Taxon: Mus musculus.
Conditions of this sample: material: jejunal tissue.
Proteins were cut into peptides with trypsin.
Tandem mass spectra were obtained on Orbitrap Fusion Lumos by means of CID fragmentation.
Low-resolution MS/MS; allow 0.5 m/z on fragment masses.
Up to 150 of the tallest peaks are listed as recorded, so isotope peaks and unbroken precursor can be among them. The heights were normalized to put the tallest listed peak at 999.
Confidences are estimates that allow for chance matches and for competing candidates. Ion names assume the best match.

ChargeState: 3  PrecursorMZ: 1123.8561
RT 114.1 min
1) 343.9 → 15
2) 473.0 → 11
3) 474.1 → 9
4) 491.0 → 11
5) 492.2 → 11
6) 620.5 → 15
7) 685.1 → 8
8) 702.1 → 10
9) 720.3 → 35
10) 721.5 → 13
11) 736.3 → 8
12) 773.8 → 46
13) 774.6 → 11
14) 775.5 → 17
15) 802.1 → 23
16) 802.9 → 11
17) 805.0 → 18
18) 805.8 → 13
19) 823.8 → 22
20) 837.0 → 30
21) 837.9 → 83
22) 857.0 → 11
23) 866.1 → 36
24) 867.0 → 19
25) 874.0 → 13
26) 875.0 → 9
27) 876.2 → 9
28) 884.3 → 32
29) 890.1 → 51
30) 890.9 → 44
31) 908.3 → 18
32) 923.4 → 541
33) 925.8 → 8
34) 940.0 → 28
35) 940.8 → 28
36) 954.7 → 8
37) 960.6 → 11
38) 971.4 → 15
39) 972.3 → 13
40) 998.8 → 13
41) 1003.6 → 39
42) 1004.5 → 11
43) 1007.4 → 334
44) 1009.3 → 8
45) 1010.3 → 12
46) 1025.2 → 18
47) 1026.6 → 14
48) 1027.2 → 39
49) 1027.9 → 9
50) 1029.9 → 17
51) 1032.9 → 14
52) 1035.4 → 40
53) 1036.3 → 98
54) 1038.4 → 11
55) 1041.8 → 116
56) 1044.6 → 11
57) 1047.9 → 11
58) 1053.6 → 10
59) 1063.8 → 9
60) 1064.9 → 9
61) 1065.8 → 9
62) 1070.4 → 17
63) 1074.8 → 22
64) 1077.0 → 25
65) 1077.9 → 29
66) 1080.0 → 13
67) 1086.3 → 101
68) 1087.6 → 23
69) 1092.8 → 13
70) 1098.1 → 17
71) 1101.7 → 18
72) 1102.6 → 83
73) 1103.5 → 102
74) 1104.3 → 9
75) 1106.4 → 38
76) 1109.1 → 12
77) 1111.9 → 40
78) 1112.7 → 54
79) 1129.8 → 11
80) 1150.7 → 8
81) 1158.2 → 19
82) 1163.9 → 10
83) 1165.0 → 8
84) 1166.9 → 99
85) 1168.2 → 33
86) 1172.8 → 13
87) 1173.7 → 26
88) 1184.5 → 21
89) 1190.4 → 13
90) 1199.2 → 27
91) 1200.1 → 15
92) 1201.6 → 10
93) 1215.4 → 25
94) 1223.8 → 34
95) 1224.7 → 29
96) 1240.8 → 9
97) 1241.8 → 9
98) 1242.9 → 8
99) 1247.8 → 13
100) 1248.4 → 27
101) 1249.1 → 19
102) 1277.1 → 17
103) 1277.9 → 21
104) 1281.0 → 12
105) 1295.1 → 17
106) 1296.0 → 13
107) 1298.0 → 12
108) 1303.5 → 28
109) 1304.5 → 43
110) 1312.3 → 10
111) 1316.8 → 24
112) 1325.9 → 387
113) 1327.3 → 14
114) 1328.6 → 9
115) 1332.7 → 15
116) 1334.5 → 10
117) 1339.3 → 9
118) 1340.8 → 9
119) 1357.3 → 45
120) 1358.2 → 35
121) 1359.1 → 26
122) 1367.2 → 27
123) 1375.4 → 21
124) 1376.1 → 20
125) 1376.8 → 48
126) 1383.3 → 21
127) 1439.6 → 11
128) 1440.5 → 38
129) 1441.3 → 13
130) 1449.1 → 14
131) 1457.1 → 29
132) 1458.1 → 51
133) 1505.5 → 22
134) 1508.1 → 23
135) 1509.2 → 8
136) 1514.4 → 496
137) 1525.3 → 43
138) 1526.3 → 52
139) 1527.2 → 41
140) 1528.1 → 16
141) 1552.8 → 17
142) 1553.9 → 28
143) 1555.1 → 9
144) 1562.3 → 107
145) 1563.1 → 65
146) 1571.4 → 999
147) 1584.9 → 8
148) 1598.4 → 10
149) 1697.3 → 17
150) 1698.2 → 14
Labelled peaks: 720.3 [b4], 721.5 [b4 iso1], 837.9 [b13^2+], 923.4 [b15^2+], 1003.6 [b7], 1004.5 [b7 iso1], 1007.4 [b17^2+], 1035.4 [b18^2+], 1086.3 [b19^2+], 1199.2 [y11], 1200.1 [y11 iso1], 1303.5 [b23^2+], 1325.9 [y26^2+], 1357.3 [y13], 1358.2 [y13 iso1], 1375.4 [b25^2+], 1457.1 [b26^2+], 1514.4 [y29^2+], 1525.3 [y15]
Call: [+229.1629]-IYVDAVINHMC[+57.0215]GAGNPAGTSSTC[+57.0215]GSYLNPN (prob. 0.99)
Mods: a TMT 6/10/11-plex tag on the N-terminus, carbamidomethylation on C11 and carbamidomethylation on C23
Precursor error: +1.1 ppm
Matched intensity: 37%
Cleavages seen: 11 of 29
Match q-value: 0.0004
Neutral mass: 3368.546 Da
Cleavage: one end was not made by the enzyme
Order not fixed by the main ion series: Y2-D4, A5-I7, N8-A13, G14-N15, P16-A17, S20-C23, G24-S25, L27-N30